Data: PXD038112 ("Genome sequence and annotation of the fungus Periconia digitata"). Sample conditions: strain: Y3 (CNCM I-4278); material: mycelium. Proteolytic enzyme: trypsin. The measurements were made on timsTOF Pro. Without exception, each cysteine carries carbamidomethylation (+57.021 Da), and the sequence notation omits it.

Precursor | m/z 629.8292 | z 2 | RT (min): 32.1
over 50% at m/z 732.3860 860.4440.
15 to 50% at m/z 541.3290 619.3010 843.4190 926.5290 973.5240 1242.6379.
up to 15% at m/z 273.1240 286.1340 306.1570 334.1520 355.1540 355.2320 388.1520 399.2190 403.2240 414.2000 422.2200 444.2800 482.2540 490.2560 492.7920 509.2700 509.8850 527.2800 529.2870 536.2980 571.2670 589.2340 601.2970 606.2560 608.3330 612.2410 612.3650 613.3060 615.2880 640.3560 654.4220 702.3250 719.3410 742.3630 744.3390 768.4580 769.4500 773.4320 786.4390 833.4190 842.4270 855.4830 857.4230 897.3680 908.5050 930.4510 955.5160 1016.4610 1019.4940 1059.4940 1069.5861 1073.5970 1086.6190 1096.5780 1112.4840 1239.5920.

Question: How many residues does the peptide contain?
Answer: Its length is 11 residues.

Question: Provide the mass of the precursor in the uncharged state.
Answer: A neutral mass of 1257.644 Da follows from (m/z − 1.00728) × 2.

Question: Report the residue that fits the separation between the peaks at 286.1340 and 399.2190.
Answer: Observed 113.0850, residue mass 113.0841, matched to leucine or isoleucine (L/I).

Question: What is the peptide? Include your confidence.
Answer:
  GDILQLESLDR | very strong, 99%

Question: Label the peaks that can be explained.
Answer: 860.4440 [y7], 732.3860 [y6], 619.3010 [y5], 973.5240 [y8], 843.4190 [y7-NH3], 490.2560 [y4], 640.3560 [b6], 286.1340 [b3], 403.2240 [y3], 1086.6190 [y9], 399.2190 [b4], 1069.5861 [y9-NH3], 422.2200 [y7-NH3^2], 355.2320 [internal ILQ], 612.3650 [a6], 842.4270 [y7-H2O], 527.2800 [b5], 601.2970 [y5-H2O], 273.1240 [y2-NH3], 509.2700 [b5-H2O], 955.5160 [y8-H2O]
Probable second peptide in the scan: WFASNLPPLSK/2 at m/z 630.34, with 334.1520 [b2], 444.2800 [y4], 541.3290 [y5], 768.4580 [y7], 855.4830 [y8], 926.5290 [y9], 1073.5970 [y10]